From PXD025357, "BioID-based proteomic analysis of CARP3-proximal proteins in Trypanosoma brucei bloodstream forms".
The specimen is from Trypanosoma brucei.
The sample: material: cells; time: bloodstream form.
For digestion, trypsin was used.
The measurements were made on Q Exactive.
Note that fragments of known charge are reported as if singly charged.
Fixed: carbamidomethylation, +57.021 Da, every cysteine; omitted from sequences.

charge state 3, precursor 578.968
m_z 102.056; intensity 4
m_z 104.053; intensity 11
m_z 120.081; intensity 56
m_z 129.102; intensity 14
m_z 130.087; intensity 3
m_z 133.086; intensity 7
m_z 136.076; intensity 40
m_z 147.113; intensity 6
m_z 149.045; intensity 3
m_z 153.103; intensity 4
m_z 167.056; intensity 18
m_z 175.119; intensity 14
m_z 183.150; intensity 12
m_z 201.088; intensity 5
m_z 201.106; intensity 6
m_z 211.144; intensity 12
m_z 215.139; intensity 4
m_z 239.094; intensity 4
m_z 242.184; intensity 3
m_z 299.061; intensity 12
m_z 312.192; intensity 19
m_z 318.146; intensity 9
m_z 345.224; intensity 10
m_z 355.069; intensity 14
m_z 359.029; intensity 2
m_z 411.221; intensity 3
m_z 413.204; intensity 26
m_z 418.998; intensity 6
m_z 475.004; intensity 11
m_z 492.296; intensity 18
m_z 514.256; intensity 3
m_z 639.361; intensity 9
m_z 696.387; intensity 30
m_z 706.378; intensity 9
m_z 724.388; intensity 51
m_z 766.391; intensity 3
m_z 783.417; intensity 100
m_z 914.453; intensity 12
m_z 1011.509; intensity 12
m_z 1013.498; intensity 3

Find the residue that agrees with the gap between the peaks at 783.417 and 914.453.
The spacing comes out at 131.036. That corresponds to methionine (M), residue mass 131.040.

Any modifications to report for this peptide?
Modifications to report: none.

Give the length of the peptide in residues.
The peptide has 16 residues.

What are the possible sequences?
PLTPLSDPMSGFFGLR
Posterior probability: 99%

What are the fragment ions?
104.053 is M immonium | 120.081 is F immonium | 175.119 is y1 | 183.150 is a2 | 211.144 is b2 | 215.139 is int. LT | 312.192 is b3 | 345.224 is y3 | 413.204 is int. PLSD | 492.296 is y4 | 639.361 is y5 | 696.387 is y6 | 706.378 is b7-H2O | 724.388 is b7 | 766.391 is y7-NH3 | 783.417 is y7 | 914.453 is y8 | 1011.509 is y9

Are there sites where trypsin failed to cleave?
None were missed.

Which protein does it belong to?
Dolichol-phosphate mannosyltransferase subunit 1 (Tb10.70.2610, Q38BE0), residues 154 to 169.

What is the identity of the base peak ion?
It is y7 at m/z 783.417: the last 7 residues (SGFFGLR), charge 1+.

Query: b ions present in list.
b2, b3 and b7.